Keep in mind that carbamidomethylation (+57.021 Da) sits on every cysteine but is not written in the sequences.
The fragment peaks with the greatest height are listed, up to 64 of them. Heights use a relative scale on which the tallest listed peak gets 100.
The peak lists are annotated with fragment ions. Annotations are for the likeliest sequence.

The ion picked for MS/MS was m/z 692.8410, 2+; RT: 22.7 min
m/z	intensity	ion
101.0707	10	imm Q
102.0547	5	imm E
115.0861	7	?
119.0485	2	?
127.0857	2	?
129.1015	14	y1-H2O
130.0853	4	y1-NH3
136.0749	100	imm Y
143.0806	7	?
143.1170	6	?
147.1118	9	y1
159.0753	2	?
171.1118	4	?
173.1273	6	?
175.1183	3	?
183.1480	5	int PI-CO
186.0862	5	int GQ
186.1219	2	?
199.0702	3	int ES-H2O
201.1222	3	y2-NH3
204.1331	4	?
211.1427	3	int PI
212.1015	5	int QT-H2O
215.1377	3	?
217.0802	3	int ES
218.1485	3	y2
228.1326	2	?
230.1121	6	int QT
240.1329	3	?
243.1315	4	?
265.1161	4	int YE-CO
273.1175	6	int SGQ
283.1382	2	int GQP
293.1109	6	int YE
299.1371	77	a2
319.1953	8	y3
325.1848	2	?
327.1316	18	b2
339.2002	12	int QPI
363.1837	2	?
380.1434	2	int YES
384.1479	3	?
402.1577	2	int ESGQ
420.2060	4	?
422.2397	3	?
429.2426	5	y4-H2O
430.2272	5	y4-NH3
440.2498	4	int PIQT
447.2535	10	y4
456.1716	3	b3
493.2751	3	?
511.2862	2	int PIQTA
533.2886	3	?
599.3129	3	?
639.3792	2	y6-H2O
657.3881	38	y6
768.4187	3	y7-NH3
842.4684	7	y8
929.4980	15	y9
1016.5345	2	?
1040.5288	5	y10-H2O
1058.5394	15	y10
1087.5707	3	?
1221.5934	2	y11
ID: YYESGQPIQTAK
ID confidence: 99%
Mods: none
Monoisotopic mass: 1383.6670 Da
Bond coverage: 9 of 11
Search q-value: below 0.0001
From protein: NAD-dependent epimerase/dehydratase domain-containing protein (PHATRDRAFT_17671, B7FQ48)
Residues: 133-144

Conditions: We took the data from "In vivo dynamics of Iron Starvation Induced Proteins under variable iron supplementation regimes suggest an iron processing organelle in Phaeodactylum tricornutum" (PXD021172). The sample comes from Phaeodactylum tricornutum. Conditions of this sample: material: cells. Protein digestion was performed with trypsin. The instrument was Q Exactive Plus.